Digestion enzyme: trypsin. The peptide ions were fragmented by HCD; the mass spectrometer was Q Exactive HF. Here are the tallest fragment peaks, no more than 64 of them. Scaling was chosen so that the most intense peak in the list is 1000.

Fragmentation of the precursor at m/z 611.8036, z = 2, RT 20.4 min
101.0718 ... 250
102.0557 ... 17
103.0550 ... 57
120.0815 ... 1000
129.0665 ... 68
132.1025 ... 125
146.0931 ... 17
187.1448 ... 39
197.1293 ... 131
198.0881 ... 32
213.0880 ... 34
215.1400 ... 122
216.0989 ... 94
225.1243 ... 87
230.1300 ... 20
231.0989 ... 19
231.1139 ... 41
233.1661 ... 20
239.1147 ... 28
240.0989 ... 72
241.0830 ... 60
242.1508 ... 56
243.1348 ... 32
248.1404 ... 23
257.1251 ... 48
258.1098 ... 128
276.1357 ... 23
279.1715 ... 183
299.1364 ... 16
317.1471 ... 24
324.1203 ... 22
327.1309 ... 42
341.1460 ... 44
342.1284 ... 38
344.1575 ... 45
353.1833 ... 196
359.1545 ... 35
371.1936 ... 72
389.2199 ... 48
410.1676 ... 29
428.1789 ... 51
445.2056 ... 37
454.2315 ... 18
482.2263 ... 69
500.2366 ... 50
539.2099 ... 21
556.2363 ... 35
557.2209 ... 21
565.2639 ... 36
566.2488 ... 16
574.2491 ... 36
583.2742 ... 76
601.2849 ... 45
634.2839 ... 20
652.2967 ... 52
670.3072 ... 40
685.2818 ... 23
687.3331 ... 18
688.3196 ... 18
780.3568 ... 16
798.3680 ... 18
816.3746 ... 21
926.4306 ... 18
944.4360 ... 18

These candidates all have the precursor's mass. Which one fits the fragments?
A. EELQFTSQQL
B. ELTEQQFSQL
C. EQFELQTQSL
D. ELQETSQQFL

It is D, ELQETSQQFL.

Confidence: confident, 99%
Annotated peaks: imm(Q) at 101.07, a1 at 102.06, imm(F) at 120.08, y1 at 132.10, SQ-H2O internal at 198.09, ET-H2O internal at 213.09, a2 at 215.14, SQ internal at 216.10, b2-H2O at 225.12, ET internal at 231.10, QE-H2O internal at 240.10, LQ internal at 242.15, b2 at 243.13, QF-CO internal at 248.14, QQ internal at 257.13, QE internal at 258.11, QF internal at 276.14, y2 at 279.17, TSQ-H2O internal at 299.14, TSQ internal at 317.15, QET-H2O internal at 341.15, SQQ internal at 344.16, b3-H2O at 353.18, QET internal at 359.15, b3 at 371.19, y3-H2O at 389.22, TSQQ internal at 445.21, b4-H2O at 482.23, b4 at 500.24, b5-H2O at 583.27, b5 at 601.28, b6-H2O at 670.31, b6 at 688.32, b7-H2O at 798.37, b7 at 816.37, b8-H2O at 926.43, b8 at 944.44